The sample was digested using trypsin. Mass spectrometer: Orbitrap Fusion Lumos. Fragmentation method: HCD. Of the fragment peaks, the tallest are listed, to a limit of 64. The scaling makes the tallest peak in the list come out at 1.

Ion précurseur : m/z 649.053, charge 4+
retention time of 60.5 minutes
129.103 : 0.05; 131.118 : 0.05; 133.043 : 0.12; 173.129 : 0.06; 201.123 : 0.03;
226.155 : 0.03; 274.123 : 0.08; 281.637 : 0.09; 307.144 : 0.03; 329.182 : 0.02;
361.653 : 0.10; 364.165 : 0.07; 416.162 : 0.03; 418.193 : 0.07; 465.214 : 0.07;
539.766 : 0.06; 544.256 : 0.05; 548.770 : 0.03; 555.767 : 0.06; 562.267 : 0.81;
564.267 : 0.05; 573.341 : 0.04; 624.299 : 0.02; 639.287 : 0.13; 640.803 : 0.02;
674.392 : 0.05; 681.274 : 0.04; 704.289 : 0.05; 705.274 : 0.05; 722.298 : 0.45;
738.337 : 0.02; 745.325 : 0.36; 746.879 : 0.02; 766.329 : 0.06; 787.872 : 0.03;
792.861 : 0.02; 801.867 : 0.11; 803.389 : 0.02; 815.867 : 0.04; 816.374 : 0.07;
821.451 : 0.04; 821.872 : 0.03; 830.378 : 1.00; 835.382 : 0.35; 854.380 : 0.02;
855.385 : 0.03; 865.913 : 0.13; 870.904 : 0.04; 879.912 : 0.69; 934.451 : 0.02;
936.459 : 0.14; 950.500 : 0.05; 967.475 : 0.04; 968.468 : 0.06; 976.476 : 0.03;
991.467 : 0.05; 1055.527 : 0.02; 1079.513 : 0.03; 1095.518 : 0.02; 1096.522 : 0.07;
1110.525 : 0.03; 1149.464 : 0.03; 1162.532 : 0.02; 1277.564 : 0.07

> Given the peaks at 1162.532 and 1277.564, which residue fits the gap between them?
Gap: 115.032 | Match: aspartate (D) | Residue mass: 115.027

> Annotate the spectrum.
307.144 (y2 +C[Carbamidomethyl]K), 364.165 (y3 +G), 465.214 (y4 +T), 562.267 (y5 +P), 281.637 (y5^2), 722.298 (y6 +C[Carbamidomethyl]), 361.653 (y6^2), 835.382 (y7 +L), 418.193 (y7^2), 934.451 (y8 +V), 991.467 (y9 +G), 226.155 (b2 +KP), 624.299 (b6), 1162.532 (b11), 1277.564 (b12 +D), 639.287 (b12^2), 745.325 (b14^2 +PD), 801.867 (b15^2 +L), 830.378 (b16^2 +G), 879.912 (b17^2 +V), 936.459 (b18^2 +L), 816.374 (b23^3), 129.103 (y1-H2O), 544.256 (y5-H2O), 704.289 (y6-H2O), 705.274 (y6-NH3), 792.861 (b15-H2O^2), 821.872 (b16-NH3^2), 870.904 (b17-H2O^2), 274.123 (int C[Carbamidomethyl]L), 416.162 (int C[Carbamidomethyl]PTG), 133.043 (imm. C(cam))

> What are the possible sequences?
KPPDADGC[Carbamidomethyl]LHADPDLGVLC[Carbamidomethyl]PTGC[Carbamidomethyl]K, probability 0.99

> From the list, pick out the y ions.
y2, y3, y4, y5, y6, y7, y8 and y9.

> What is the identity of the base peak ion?
mz=830.378; ion=b16^2; description=the first 16 residues (KPPDADGCLHADPDLG), charge 2+

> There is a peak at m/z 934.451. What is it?
The ion observed at m/z 934.451 is y8. It represents the last 8 residues (VLCPTGCK), charge 1+.